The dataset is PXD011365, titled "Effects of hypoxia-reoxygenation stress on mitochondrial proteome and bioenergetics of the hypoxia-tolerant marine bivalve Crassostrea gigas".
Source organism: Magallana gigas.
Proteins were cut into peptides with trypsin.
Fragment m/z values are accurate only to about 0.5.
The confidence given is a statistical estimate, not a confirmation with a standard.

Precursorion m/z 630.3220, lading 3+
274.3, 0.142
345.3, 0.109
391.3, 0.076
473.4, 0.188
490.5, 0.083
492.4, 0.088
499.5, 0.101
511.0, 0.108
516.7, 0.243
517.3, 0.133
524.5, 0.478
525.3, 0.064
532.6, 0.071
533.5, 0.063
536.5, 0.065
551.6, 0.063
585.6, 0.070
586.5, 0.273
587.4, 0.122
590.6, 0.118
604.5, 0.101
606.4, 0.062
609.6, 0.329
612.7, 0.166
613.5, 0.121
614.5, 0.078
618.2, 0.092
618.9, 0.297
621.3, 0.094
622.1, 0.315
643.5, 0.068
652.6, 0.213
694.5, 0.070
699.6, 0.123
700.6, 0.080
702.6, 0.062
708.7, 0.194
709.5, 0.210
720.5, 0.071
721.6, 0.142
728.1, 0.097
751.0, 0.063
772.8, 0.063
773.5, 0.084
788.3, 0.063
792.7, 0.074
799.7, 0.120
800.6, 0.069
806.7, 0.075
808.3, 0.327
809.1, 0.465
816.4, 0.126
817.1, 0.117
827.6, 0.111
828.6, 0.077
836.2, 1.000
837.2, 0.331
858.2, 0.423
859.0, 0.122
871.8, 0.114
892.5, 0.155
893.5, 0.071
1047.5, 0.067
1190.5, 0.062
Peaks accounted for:
274.3	y2
345.3	y3
473.4	y4
586.5	y5
587.4	y5 isotope
609.6	y11++
652.6	b12++
699.6	y6
799.7	b15-H2O++
808.3	b15++
858.2	b16++
1190.5	b11
Peptide: QVQDSLTDSSELIQAVR (high); FASELHALQGDDLTPFK (very low)
Mods: none; Elemental formula: C78H133N23O31; Theoretical neutral mass: 1887.9538 Da; Mass error: -5.1 ppm; Bonds covered: 7 of 16; Order taken from the database: Q1-L6, T7-E11